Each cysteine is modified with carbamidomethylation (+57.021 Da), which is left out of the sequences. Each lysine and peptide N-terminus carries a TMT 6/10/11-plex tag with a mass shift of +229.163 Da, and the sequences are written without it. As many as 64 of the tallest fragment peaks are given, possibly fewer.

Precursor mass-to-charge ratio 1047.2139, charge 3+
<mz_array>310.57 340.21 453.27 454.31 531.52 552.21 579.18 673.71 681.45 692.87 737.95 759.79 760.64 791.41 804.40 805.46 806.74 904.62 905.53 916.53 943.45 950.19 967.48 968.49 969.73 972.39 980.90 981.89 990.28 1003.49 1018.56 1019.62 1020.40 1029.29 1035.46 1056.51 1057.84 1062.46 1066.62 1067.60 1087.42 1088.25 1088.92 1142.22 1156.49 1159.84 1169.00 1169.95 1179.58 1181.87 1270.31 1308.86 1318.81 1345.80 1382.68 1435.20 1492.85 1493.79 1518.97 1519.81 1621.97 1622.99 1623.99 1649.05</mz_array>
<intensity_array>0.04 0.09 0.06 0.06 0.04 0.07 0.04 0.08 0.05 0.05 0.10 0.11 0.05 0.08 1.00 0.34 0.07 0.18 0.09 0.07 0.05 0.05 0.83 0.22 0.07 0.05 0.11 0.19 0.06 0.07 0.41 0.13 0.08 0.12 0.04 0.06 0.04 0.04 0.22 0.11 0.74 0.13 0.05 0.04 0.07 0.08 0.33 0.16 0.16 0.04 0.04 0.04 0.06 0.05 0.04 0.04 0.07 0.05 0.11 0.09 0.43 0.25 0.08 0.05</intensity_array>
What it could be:
1. AMFLVLNPETFEPLEIVYPSTESQR (prob. 0.99)
Modifications: only the fixed ones; Explained intensity: 73%; Source protein: Uncharacterized protein (PAPYR_10654, A0ABQ8U5H4); Protein positions: 350-374; Species: Paratrimastix pyriformis; Observed mass: 3138.620 Da; Residues the ladder does not order: A1-F3, L4-V5, P8-T10, P13-L14, P19-R25
Peaks accounted for: y7 at 804.40 | y8 at 967.48 | b17++ at 1087.42 | b12 at 1621.97 | b7 at 1018.56 | y7 13C at 805.46 | b18++ at 1169.00 | b12 13C at 1622.99 | y8 13C at 968.49 | y9 at 1066.62 | b6 at 904.62 | y10 at 1179.58 | b7 13C at 1019.62 | y13++ at 759.79 | y13 at 1518.97 | y9 13C at 1067.60 | b15++ at 980.90 | b6 13C at 905.53 | y13 13C at 1519.81 | b10++ at 673.71 | b5 at 791.41 | b18-H2O++ at 1159.84 | b14++ at 916.53 | b11 at 1492.85 | b10 at 1345.80 | b11 13C at 1493.79 | y11 at 1308.86 | b3 at 579.18

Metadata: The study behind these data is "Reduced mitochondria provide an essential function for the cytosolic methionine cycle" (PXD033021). The sample comes from Paratrimastix pyriformis. Digestion protease: trypsin. Instrument: Orbitrap Fusion, CID. MS2 resolution: low (0.5 m/z tolerance).